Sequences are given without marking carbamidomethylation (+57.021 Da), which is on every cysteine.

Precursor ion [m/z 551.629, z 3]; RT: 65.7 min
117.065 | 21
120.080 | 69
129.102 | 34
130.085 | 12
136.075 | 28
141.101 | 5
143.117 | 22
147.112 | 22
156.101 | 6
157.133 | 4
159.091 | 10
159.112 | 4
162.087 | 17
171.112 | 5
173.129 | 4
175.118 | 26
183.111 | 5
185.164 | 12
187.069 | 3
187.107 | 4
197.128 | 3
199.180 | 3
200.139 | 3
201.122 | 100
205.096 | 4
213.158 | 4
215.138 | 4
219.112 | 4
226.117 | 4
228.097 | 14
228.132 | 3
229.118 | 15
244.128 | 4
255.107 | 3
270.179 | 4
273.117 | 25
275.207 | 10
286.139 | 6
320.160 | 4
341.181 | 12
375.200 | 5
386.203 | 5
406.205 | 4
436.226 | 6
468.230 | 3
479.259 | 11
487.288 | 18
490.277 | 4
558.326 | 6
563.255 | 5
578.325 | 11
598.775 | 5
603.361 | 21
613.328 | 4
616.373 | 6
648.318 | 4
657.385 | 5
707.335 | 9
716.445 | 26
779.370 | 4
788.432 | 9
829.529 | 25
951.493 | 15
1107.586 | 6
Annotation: 201.122 a2, 120.080 immonium F, 129.102 y1-18, 136.075 immonium Y, 143.117 IG-28 internal, 147.112 y1, 487.288 y4, 951.493 y8, 229.118 b2, 341.181 PDK internal, 130.085 y1-17, 275.207 y2, 788.432 y7, 1107.586 y10, 286.139 b3, 558.326 y5, 657.385 y6, 171.112 IG internal, 375.200 GLFG internal, 386.203 y7-17(2+), 244.128 DK internal, 320.160 GVY internal, 187.107 y3-17(2+), 205.096 FG internal
First choice: DIGLFGVYMVAPDKK
How sure: 99%
Molecular formula: C77H121N17O21S; Intensity explained: 55%; Bonds covered: 10 of 14; From protein: mitochondrial processing peptidase (PHATRDRAFT_20787, B7G150); Location: 343-357; Species: Phaeodactylum tricornutum; Order not shown by the fragments: D1-I2, L4-F5, G6-V7, P12-D13

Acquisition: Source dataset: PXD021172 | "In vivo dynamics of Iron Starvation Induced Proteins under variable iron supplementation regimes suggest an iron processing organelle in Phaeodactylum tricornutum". Derived from Phaeodactylum tricornutum. Sample conditions: material: cells. The protease here was trypsin. For these measurements the instrument was Q Exactive Plus.